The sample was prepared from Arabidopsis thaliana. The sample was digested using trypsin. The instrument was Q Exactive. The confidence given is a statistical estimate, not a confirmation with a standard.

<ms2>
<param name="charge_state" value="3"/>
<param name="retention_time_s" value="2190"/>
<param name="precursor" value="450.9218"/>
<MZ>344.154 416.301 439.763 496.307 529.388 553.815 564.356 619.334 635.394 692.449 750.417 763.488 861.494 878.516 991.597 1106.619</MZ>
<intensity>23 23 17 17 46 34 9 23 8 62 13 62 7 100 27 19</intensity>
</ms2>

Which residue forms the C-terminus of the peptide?
The residue is lysine (K).

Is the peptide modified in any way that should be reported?
Nope.

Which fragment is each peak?
416.301 is y3+ | 439.763 is y7++ | 496.307 is y8++ | 529.388 is y4+ | 553.815 is y9++ | 619.334 is y10++ | 692.449 is y5+ | 763.488 is y6+ | 861.494 is y7-NH3+ | 878.516 is y7+ | 991.597 is y8+ | 1106.619 is y9+

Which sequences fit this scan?
LMDLDAYLLRK [firm]

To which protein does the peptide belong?
Cyclin delta-3 (At2g23370, Q8RWU1), residues 167 to 177; the same sequence is also encoded elsewhere (other genes: 2).